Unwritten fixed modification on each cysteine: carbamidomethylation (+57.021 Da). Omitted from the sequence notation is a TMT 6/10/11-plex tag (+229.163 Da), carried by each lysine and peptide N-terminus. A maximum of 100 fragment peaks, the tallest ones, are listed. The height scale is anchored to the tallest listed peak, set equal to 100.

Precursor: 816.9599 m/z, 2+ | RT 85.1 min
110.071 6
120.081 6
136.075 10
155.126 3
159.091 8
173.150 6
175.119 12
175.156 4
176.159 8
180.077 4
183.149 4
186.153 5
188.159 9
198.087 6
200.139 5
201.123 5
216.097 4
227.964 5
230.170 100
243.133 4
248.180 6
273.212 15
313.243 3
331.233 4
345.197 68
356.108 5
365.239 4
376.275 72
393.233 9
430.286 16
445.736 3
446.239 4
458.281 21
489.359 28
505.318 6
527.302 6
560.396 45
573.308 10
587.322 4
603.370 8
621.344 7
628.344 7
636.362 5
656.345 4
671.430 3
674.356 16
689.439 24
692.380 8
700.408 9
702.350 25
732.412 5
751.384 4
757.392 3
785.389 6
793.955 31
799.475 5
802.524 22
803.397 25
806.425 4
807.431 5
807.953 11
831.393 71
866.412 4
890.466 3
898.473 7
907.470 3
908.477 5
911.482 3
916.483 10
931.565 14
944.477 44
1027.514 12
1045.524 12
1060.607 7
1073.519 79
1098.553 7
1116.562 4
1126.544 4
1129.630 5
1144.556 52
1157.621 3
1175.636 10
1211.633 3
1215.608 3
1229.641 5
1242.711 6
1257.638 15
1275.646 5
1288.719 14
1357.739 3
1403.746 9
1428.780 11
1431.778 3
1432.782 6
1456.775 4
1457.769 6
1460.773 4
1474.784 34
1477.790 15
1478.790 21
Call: DLS[Formyl]EELEALK (90%)
Formula: C66[13C]8H123N13[15N]2O25
Precursor mass error: +1.8 ppm
Intensity explained: 64%
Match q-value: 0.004
Neutral mass: 1631.905 Da
Order not shown by the fragments: none
Matched peaks:
  230.170 whole tag
  243.133 int(EL)
  345.197 b1
  376.275 y1
  430.286 a2
  458.281 b2
  489.359 y2
  560.396 y3
  573.308 b3
  671.430 y4-H2O
  674.356 a4
  689.439 y4
  702.350 b4
  802.524 y5
  803.397 a5
  807.953 precursor-H2O++
  831.393 b5
  916.483 a6
  931.565 y6
  944.477 b6
  1045.524 a7
  1060.607 y7
  1073.519 b7
  1116.562 a8
  1126.544 b8-H2O
  1144.556 b8
  1157.621 y8-H2O
  1175.636 y8
  1229.641 a9
  1257.638 b9
  1288.719 y9

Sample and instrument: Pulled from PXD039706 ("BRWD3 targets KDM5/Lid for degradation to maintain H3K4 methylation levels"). Material from Drosophila melanogaster was analysed. Sample conditions: material: embryos; time: 18-24 h after egg laying; extract: anti-HA immunoprecipitation; mixed conditions: BRWD3-HA IP and Oregon-R control IP, 3 replicates each. enzyme=trypsin. MS2 spectra: HCD, acquired on Orbitrap Fusion.